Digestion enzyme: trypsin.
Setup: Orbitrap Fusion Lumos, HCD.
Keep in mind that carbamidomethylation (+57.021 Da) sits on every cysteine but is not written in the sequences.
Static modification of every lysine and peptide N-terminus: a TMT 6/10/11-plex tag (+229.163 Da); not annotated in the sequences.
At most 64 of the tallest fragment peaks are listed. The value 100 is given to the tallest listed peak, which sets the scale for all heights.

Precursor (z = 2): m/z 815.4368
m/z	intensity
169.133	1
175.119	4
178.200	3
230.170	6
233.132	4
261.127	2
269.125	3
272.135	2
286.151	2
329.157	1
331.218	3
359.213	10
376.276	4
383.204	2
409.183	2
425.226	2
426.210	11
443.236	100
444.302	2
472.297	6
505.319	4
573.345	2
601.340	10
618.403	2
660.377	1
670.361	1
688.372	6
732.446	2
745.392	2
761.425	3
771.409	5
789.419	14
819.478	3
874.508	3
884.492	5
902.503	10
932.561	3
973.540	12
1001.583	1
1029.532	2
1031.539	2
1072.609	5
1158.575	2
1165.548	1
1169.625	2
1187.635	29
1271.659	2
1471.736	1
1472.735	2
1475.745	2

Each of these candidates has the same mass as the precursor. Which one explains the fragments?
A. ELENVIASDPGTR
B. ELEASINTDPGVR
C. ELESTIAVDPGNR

C, ELESTIAVDPGNR.

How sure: 99%
Peaks accounted for: 175.119 = y(1) | 230.170 = tag ion | 269.125 = int(PGN) | 272.135 = y(2)-NH3 | 329.157 = y(3)-NH3 | 331.218 = a(1) | 359.213 = b(1) | 425.226 = y(4)-H2O | 426.210 = y(4)-NH3 | 443.236 = y(4) | 444.302 = a(2) | 472.297 = b(2) | 573.345 = a(3) | 601.340 = b(3) | 660.377 = a(4) | 670.361 = b(4)-H2O | 688.372 = b(4) | 761.425 = a(5) | 771.409 = b(5)-H2O | 789.419 = b(5) | 874.508 = a(6) | 884.492 = b(6)-H2O | 902.503 = b(6) | 973.540 = b(7) | 1029.532 = y(10) | 1072.609 = b(8) | 1158.575 = y(11) | 1169.625 = b(9)-H2O | 1187.635 = b(9) | 1271.659 = y(12)